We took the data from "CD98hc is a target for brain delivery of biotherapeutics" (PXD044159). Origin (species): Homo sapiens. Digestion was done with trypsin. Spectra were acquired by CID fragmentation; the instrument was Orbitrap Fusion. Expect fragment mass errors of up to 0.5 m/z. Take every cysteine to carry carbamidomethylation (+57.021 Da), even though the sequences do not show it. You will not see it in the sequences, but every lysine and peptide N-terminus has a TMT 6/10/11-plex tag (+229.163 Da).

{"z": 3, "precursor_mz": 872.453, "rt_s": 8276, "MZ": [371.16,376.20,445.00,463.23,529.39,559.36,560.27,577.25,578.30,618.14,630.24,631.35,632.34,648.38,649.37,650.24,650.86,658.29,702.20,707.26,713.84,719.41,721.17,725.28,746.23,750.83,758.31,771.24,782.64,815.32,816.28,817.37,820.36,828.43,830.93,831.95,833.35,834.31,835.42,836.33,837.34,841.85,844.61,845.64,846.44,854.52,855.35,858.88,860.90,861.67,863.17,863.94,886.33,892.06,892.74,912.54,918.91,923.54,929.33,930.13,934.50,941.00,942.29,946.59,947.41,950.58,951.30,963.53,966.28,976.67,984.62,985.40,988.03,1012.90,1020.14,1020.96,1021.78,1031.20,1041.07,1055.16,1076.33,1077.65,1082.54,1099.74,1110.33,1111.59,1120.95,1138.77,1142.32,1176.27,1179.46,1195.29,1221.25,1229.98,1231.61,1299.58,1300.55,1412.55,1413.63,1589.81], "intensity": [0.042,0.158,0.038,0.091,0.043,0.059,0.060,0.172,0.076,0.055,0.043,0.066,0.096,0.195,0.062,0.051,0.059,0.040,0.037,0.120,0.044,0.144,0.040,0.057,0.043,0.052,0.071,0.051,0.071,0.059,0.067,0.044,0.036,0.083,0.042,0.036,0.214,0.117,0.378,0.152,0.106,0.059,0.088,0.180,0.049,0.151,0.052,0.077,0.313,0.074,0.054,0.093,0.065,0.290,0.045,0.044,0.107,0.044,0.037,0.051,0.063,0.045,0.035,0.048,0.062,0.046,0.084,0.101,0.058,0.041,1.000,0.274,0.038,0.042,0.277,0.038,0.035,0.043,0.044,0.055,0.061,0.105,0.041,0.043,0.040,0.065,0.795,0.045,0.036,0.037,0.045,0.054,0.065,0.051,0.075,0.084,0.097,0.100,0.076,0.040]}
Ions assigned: y1 (376.20) | y2 (463.23) | y3 (577.25) | y4 (648.38) | y5 (719.41) | y6 (833.35) | y7 (946.59) | b4 (758.31) | b6 (942.29) | b9 (1299.58) | b10 (1412.55) | b10^2 (707.26) | b12^2 (835.42) | b13^2 (892.06) | b15^2 (984.62) | b16^2 (1020.14) | b18^2 (1120.95) | y3-17 (560.27) | y13-18^2 (828.43) | y3+i (578.30) | y4+i (649.37) | y6+i (834.31) | b10+i (1413.63)
Call: YYMASPDLEIQEINAANSK (99%)
Modifications: only the fixed ones
Monoisotopic mass: 2614.3354 Da
Bond coverage: 11 of 18
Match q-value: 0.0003
Neutral mass: 2614.337 Da
Residues whose order the peaks leave open: Y1-A4, S5-P6, D7-E9, Q11-E12